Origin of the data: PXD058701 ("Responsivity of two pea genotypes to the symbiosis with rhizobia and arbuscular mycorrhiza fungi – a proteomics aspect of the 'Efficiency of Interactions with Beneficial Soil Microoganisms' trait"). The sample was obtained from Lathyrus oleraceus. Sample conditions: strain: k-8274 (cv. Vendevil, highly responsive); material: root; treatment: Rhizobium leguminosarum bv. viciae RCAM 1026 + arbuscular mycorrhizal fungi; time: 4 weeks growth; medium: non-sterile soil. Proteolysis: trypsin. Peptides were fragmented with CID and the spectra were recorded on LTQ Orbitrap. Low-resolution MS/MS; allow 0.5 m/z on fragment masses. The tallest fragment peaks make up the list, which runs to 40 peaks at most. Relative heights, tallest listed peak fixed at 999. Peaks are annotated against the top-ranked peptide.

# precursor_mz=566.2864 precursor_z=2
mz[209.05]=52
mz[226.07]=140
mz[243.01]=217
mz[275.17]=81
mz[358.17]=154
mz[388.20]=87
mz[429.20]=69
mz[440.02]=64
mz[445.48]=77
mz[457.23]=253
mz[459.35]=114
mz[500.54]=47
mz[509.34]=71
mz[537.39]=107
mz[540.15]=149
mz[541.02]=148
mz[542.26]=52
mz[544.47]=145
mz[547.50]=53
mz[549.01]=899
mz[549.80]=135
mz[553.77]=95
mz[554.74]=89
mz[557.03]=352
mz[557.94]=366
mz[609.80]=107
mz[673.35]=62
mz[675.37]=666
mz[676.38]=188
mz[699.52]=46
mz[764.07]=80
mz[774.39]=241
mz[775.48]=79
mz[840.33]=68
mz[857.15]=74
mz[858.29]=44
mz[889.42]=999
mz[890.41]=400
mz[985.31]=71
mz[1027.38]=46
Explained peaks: 275.17 (y2 +QK), 388.20 (y3 +I), 459.35 (y4 +A), 675.37 (y6 +TD), 774.39 (y7 +V), 889.42 (y8 +D), 445.48 (y8++), 509.34 (y9++ +Q), 243.01 (b2 +NQ), 358.17 (b3 +D), 457.23 (b4 +V), 673.35 (b6 +TD), 985.31 (b9 +AIQ), 226.07 (b2-NH3), 440.02 (b4-NH3), 540.15 (b5-H2O), 840.33 (b8-NH3), 429.20 (a4), 557.03 (p-H2O++), 676.38 (y6 M+1), 775.48 (y7 M+1), 890.41 (y8 M+1)
Hits:
#1 NQDVTDAIQK: 0.99
Calculated monoisotopic mass: 1130.5568 Da
Precursor mass error: +1.3 ppm
Intensity explained: 64%
Bonds covered: 8 of 9
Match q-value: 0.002
Precursor neutral mass: 1130.558 Da